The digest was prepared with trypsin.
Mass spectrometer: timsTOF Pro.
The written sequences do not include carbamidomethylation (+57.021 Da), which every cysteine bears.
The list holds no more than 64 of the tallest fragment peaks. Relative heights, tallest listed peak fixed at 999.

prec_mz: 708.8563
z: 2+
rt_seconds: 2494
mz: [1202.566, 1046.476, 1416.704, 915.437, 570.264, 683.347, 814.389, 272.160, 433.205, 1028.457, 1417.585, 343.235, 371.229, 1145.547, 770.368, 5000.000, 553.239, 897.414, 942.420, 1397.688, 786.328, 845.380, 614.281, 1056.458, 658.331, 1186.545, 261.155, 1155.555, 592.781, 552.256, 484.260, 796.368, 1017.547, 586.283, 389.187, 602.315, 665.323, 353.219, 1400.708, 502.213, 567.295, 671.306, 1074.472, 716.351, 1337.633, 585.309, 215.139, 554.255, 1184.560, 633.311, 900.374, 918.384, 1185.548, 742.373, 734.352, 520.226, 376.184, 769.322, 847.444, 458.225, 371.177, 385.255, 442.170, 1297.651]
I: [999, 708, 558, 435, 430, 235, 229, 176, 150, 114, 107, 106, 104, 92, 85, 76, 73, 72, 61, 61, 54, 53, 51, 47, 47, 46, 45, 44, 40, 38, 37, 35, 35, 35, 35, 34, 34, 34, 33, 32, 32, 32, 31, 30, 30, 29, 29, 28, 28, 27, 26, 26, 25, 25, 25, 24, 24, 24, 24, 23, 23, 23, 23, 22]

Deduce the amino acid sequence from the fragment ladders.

The precursor ion at m/z 708.8563 carries charge 2+, so its neutral mass is 1415.698 Da.

Starting from water plus a proton (19.018), the y series reads from the C-terminus:
y2 261.155: +242.137 = perhaps E + L/I, or K + N (order unknown)
y3 376.184: +115.029 = D
y4 433.205: +57.021 = G
y5 570.264: +137.059 = H
y6 683.347: +113.083 = L/I
y7 814.389: +131.042 = M
y8 915.437: +101.048 = T
y9 1046.476: +131.039 = M
y10 1145.547: +99.071 = V
y11 1202.566: +57.019 = G
Gap between the last y ion and the whole peptide (MH+): 214.14 = perhaps L/I + T (order unknown)

The b series goes from the N-terminus, and its starting value is a proton (1.007):
b2 215.139: +214.132 = perhaps L/I + T (order unknown)
b3 272.160: +57.021 = G
b4 371.229: +99.069 = V
b 734.352: +363.123 = an open gap
b 847.444: +113.092 = L/I

The steps fix [gap 214.132]GVMTMLHGD[gap 242.137], where a mass stands for residues that they leave open. L = Leu or Ile.

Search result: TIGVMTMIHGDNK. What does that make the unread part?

214.132 Da is TI, whose residues add up to 214.132.
242.137 Da is NK, whose residues add up to 242.138.
Peptide mass: 1415.690 Da (calculated).

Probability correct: 0.99
Labelled peaks: 215.139 b2; 261.155 y2; 272.160 b3; 343.235 a4; 353.219 b4-H2O; 371.229 b4; 376.184 y3; 389.187 int(GVMT); 433.205 y4; 458.225 y8(2+); 484.260 b5-H2O; 552.256 y5-H2O; 553.239 y5-NH3; 570.264 y5; 585.309 b6-H2O; 592.781 y11-H2O(2+); 658.331 y12(2+); 683.347 y6; 716.351 b7-H2O; 734.352 b7; 814.389 y7; 847.444 b8; 915.437 y8; 1028.457 y9-H2O; 1046.476 y9; 1145.547 y10; 1184.560 y11-H2O; 1185.548 y11-NH3; 1202.566 y11; 1297.651 y12-H2O; 1416.704 p